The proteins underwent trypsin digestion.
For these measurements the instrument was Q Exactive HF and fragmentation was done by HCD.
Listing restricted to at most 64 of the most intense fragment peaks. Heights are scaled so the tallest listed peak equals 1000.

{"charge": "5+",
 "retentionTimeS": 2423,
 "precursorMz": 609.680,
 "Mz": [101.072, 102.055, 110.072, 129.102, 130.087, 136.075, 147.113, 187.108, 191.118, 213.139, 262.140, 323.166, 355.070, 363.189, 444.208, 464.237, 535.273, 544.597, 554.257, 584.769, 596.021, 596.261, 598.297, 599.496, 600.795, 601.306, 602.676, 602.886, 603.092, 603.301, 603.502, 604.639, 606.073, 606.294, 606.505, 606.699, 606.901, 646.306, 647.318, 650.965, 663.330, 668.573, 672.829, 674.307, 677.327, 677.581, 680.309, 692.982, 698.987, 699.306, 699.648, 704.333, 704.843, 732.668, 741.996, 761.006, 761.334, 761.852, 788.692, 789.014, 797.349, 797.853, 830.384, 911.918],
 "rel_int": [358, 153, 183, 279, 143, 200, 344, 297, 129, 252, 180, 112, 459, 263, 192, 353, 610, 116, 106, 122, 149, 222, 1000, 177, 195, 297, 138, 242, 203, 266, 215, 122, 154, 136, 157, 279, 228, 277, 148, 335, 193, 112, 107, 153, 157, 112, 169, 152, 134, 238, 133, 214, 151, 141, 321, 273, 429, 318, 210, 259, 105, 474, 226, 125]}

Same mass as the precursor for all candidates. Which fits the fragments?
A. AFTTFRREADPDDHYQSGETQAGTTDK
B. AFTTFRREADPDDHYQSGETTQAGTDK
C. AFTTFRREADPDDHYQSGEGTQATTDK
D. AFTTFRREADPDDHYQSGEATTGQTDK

Select C (AFTTFRREADPDDHYQSGEGTQATTDK). Matched b and y fragment ions: 12 for A, 11 for B, 15 for C and 11 for D.

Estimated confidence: 0.99
Peak identities: 147.113 [y1]; 262.140 [y2]; 363.189 [y3]; 464.237 [y4]; 535.273 [y5]; 663.330 [y6]; 598.297 [b10²⁺]; 704.333 [b12²⁺]; 761.852 [b13²⁺]; 830.384 [b14²⁺]; 911.918 [b15²⁺]; 650.965 [b16³⁺]; 698.987 [b18³⁺]; 741.996 [b19³⁺]; 761.006 [b20³⁺]; 129.102 [y1-H2O]; 130.087 [y1-NH3]; 646.306 [y6-NH3]; 323.166 [y6-H2O²⁺]; 191.118 [a2]; 606.073 [p-H2O⁵⁺]; 101.072 [immonium Q]; 102.055 [immonium E]; 110.072 [immonium H]; 136.075 [immonium Y]; 761.334 [b20³⁺+i]